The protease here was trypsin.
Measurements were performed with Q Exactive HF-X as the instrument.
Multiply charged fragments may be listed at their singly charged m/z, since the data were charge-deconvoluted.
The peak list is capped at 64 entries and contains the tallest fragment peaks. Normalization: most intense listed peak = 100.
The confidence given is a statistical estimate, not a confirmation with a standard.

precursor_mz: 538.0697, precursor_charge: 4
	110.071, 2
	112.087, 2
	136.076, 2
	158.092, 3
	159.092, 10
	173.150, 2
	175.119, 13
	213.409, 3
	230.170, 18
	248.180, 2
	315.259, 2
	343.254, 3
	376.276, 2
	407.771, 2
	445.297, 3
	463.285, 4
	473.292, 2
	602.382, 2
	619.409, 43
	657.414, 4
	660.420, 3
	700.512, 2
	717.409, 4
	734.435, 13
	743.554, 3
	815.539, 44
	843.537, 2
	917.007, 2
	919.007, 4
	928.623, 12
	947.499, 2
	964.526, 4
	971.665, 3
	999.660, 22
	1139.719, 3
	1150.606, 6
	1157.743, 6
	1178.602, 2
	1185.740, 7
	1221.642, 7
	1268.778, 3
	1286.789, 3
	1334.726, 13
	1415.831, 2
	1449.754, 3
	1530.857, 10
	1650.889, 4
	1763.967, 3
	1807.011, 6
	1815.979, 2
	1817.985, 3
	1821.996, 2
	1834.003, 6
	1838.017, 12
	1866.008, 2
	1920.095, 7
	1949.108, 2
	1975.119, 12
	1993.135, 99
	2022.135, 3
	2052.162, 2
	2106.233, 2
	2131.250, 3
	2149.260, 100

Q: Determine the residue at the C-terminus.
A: Arginine, symbol R.

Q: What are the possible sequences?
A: (tmt)-IK(tmt)DIAWTEDSK(tmt)R
Conf.: 99%
Alternative assignments: none

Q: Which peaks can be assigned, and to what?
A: 112.087 [Imm-R-NH3], 158.092 [y1-NH3], 159.092 [Imm-W], 175.119 [y1], 230.170 [cleaved tag], 315.259 [a1], 343.254 [b1], 445.297 [int. SK(tmt)], 473.292 [int. K(tmt)D], 602.382 [y3-NH3], 619.409 [y3], 657.414 [int. K(tmt)DIA], 700.512 [b2], 717.409 [y4-NH3], 734.435 [y4], 815.539 [b3], 928.623 [b4], 947.499 [y6-NH3], 964.526 [y6], 971.665 [a5], 999.660 [b5], 1150.606 [y7], 1157.743 [a6], 1185.740 [b6], 1221.642 [y8], 1268.778 [b7-H2O], 1286.789 [b7], 1334.726 [y9], 1415.831 [b8], 1449.754 [y10], 1530.857 [b9], 1807.011 [y11], 2149.260 [parent]

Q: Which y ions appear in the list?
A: y1, y3, y4, y6, y7, y8, y9, y10 and y11.